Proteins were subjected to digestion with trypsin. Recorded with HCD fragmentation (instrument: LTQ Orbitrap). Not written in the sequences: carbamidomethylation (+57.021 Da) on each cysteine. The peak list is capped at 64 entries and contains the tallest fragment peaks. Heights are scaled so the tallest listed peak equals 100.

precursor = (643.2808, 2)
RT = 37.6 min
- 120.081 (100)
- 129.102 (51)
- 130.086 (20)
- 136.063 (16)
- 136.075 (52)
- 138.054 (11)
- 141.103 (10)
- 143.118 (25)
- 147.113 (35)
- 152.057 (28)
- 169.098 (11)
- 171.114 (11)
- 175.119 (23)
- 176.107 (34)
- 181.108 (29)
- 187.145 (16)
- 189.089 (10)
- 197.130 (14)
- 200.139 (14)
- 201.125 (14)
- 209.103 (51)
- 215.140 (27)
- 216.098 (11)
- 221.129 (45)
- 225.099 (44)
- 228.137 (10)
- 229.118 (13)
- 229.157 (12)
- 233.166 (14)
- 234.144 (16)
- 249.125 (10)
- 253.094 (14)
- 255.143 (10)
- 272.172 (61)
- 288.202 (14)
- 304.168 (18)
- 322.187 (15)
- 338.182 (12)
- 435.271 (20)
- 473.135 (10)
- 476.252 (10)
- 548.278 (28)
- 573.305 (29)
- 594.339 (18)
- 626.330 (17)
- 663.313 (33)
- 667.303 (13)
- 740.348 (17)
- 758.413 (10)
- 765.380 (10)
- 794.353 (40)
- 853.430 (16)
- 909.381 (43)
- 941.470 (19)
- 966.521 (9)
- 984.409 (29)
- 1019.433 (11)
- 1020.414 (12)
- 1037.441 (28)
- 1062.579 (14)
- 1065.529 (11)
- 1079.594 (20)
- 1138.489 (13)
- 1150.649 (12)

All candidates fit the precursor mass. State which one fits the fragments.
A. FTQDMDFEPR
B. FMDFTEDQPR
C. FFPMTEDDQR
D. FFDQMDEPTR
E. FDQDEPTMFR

Best fit: A

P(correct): 99%
Peak identities: y1+ 175.119, y2+ 272.172, y5+ 663.313, y6+ 794.353, y7+ 909.381, y8+ 1037.441, y9+ 1138.489, b2+ 249.125, y2-NH3+ 255.143, y8-H2O+ 1019.433, y8-NH3+ 1020.414, a2+ 221.129, immonium F 120.081